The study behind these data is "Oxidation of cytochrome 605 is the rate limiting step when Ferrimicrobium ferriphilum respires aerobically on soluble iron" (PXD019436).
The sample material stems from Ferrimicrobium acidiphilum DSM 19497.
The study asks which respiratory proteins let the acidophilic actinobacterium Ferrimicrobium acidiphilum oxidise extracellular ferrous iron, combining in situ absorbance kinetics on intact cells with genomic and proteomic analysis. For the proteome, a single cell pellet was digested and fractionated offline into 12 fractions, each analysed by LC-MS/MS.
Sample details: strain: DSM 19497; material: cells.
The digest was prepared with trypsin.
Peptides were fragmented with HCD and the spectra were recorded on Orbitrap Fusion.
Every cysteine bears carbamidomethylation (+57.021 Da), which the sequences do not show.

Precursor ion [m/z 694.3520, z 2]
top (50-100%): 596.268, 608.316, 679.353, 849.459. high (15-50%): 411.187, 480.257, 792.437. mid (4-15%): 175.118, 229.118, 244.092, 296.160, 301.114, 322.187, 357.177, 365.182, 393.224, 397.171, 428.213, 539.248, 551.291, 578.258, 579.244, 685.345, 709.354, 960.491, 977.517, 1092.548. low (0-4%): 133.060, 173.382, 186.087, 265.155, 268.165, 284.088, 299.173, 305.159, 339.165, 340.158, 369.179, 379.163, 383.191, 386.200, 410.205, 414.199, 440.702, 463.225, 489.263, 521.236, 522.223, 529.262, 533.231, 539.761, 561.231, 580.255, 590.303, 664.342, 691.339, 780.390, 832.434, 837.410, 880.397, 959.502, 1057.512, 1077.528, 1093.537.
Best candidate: [-17.0265]-QALDQGLAGASAFR
Probability correct: 0.99
Theoretical neutral mass: 1386.6892 Da
From protein: Uncharacterized protein (FEAC_05030, A0A0D8FX19)
Order taken from the database: Q1-L3
Peak assignments: [(175.118, "y1"), (186.087, "int QG"), (229.118, "int LD"), (244.092, "int DQ"), (268.165, "a3"), (296.160, "b3"), (299.173, "int QGL"), (301.114, "int DQG"), (305.159, "y2-NH3"), (322.187, "y2"), (357.177, "int LDQ"), (383.191, "a4"), (393.224, "y3"), (411.187, "b4"), (414.199, "int LDQG"), (428.213, "int ALDQ"), (463.225, "y4-NH3"), (480.257, "y4"), (489.263, "y10^2"), (521.236, "b5-H2O"), (522.223, "b5-NH3"), (539.248, "b5"), (551.291, "y5"), (578.258, "b6-H2O"), (579.244, "b6-NH3"), (590.303, "y6-H2O"), (596.268, "b6"), (608.316, "y6"), (679.353, "y7"), (685.345, "parent-H2O^2"), (691.339, "b7-H2O"), (709.354, "b7"), (780.390, "b8"), (792.437, "y8"), (832.434, "y9-NH3"), (837.410, "b9"), (849.459, "y9"), (959.502, "y10-H2O"), (960.491, "y10-NH3"), (977.517, "y10"), (1092.548, "y11")]